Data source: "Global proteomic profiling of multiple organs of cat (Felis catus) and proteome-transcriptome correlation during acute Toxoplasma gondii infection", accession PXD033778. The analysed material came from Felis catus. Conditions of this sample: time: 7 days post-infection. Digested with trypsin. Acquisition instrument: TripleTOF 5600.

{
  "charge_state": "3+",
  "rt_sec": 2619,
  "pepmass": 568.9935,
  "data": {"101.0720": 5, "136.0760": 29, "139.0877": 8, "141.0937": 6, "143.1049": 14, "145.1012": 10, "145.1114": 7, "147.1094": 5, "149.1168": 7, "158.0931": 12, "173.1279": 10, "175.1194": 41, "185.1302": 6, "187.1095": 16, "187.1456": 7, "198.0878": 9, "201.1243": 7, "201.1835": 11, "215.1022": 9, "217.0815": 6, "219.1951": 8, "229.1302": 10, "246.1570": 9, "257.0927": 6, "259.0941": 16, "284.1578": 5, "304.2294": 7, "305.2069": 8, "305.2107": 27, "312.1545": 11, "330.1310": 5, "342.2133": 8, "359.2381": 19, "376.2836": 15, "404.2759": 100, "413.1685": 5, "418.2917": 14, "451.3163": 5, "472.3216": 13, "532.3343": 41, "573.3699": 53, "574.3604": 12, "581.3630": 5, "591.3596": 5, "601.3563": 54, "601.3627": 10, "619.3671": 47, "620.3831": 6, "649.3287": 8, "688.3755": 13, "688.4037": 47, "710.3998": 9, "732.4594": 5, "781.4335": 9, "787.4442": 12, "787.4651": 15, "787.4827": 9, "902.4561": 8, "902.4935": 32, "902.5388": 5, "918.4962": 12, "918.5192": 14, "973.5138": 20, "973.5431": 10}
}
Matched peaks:
m/z 175.12: y1 +R
m/z 246.16: y2 +A
m/z 359.24: y3 +L
m/z 472.32: y4 +I
m/z 573.37: y5 +T
m/z 688.40: y6 +D
m/z 787.47: y7 +V
m/z 902.49: y8 +D
m/z 973.54: y9 +A
m/z 404.28: b1 +[iTRAQ8plex]-V
m/z 532.33: b2 +Q
m/z 619.37: b3 +S
m/z 732.46: b4 +L
m/z 918.52: b6 +AD
m/z 158.09: y1-NH3
m/z 229.13: y2-NH3
m/z 342.21: y3-NH3
m/z 601.36: b3-H2O
m/z 376.28: a1
m/z 173.13: internal-SL-CO
m/z 185.13: internal-LA
m/z 187.11: internal-DV-CO
m/z 201.12: internal-SL
m/z 215.10: internal-DV
m/z 217.08: internal-DT
m/z 330.13: internal-DVD
m/z 101.07: immonium Q
m/z 305.21: tag ion
Proposed peptides:
  [iTRAQ8plex]-VQSLADVDTILAR 99%
PTMs: an iTRAQ 8-plex tag on the N-terminus | Formula: C67[13C]7H129N20[15N]O24 | Calculated monoisotopic mass: 1703.9725 Da | Precursor error: -8.1 ppm | Intensity explained: 60% | Taxon: Felis catus | Neutral mass: 1703.959 Da